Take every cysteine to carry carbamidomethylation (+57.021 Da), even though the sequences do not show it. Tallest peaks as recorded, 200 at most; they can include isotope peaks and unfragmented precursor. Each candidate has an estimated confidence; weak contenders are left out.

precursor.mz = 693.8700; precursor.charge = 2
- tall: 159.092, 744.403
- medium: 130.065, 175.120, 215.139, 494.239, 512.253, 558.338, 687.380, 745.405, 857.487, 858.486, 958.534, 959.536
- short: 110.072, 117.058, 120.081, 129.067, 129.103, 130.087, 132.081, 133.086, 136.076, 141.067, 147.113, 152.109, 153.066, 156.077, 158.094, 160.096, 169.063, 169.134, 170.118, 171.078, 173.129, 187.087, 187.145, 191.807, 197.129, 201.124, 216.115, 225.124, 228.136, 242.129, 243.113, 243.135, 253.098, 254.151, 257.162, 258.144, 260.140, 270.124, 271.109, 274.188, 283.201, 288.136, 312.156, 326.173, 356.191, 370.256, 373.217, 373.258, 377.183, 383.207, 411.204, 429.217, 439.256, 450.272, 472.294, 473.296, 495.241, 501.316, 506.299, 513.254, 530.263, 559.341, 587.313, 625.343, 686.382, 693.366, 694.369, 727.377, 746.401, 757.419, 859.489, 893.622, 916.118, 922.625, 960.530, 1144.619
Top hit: ELWTLGEGQVVR
How sure: probable, 90%
Could also be: none in contention
Modified residues: none
Elemental formula: C62H99N17O19
Calculated monoisotopic mass: 1385.7303 Da
Mass error: -3.5 ppm
Matched intensity: 72%
Backbone bonds with an ion: 10 of 11
Protein's organism: Homo sapiens
Measured neutral mass: 1385.725 Da
Order taken from the database: E1-L2
Assignments:
mz,ion
175.120,y1
274.188,y2
373.258,y3
501.316,y4
558.338,y5
687.380,y6
744.403,y7
857.487,y8
958.534,y9
1144.619,y10
243.135,b2
429.217,b3
530.263,b4
158.094,y1-NH3
257.162,y2-NH3
727.377,y7-NH3
225.124,b2-H2O
411.204,b3-H2O
512.253,b4-H2O
215.139,a2
228.136,int. QV
260.140,int. WT-CO
270.124,int. WT-H2O
288.136,int. WT
159.092,W immonium
160.096,W immonium isotope
513.254,b4-H2O isotope
559.341,y5 isotope
745.405,y7 isotope
746.401,y7 2nd isotope
858.486,y8 isotope
859.489,y8 2nd isotope
959.536,y9 isotope

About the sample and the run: Taxonomy: Homo sapiens. Precursors were fragmented using HCD.